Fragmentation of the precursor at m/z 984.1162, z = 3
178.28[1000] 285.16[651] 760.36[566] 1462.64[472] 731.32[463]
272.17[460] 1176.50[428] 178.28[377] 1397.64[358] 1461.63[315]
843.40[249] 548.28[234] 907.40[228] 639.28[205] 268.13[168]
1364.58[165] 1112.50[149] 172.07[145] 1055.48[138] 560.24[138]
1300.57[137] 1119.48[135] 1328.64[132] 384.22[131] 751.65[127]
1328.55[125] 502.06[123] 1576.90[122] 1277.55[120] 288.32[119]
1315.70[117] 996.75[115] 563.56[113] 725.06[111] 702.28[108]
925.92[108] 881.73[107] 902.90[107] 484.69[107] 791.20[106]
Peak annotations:
172.07 → b2
268.13 → b3-NH3
272.17 → y2
285.16 → b3
384.22 → b4
548.28 → y4
560.24 → y9 2+
639.28 → y11 2+
731.32 → y13 2+
760.36 → y6
843.40 → y7-CH4SO
907.40 → y7
1055.48 → y9-CH4SO
1112.50 → y10-CH4SO
1119.48 → y9
1176.50 → y10
1277.55 → y11
1364.58 → y12
1397.64 → y13-CH4SO
1461.63 → y13
1462.64 → y13 isotope
Ranked matches: {"NGIVTWEGQNLNYPSTGPDM[+15.9949]PDFEPR": "probable, 90%"}
Modifications: oxidation on M20 | Formula: C129H188N34O44S | Calculated monoisotopic mass: 2949.3239 Da | Precursor mass error: +1.0 ppm | Cleavages seen: 12 of 25 | Precursor neutral mass: 2949.327 Da | Order not fixed by the main ion series: N1-G2, T5-Y13, P18-D19, P21-D22, F23-E24, P25-R26

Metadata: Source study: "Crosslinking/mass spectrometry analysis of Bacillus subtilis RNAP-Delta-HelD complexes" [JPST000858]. Conditions of this sample: organism: Bacillus subtilis; material: purified RNA polymerase complex; genotype: RNAP from helD and rpoE (delta) deletion strain; treatment: delta added; extract: SEC-enriched crosslinked peptides; fraction: SEC fraction 6. The proteins had been digested by trypsin. Instrument of acquisition: Orbitrap Fusion Lumos.